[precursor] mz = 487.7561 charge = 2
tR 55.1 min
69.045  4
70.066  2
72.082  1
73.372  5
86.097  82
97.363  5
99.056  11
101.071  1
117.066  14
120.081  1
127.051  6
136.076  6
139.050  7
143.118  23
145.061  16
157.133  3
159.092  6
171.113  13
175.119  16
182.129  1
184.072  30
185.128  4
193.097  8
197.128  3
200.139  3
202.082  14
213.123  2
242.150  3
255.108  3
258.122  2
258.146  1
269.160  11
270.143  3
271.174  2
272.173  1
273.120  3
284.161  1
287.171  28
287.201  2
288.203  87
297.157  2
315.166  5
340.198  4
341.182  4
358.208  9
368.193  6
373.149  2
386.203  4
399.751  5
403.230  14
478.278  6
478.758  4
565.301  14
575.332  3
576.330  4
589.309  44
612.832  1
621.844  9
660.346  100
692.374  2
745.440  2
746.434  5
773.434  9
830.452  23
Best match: GSGLAWDLR 0.99
Mods: none; Formula: C43H67N13O13; Calculated monoisotopic mass: 973.4981 Da; Explained intensity: 80%; Bond coverage: 7 of 8; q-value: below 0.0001; From protein: NADH-quinone oxidoreductase subunit D (nuoD, A1B495); Residues: 242-250; Organism: Paracoccus denitrificans
Fragment ions: 86.097 is immonium L/I, 117.066 is a2, 127.051 is b2-H2O, 143.118 is int. GL-CO, 145.061 is b2, 157.133 is int. LA-CO, 159.092 is immonium W, 171.113 is int. GL, 175.119 is y1, 184.072 is b3-H2O, 185.128 is int. LA, 202.082 is b3, 242.150 is int. GLA, 258.122 is int. AW, 258.146 is int. SGL, 271.174 is y2-NH3, 287.171 is a4, 288.203 is y2, 297.157 is b4-H2O, 315.166 is b4, 358.208 is a5, 368.193 is b5-H2O, 373.149 is int. AWD, 386.203 is b5, 403.230 is y3, 589.309 is y4, 660.346 is y5, 773.434 is y6, 830.452 is y7

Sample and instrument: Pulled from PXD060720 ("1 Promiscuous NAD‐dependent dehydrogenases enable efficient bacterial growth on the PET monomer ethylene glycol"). Sample source (organism): Paracoccus denitrificans SD1. Recorded for this sample: material: cells. Enzymatic digestion was performed using trypsin. Instrument: Orbitrap Exploris 480; fragmentation: HCD.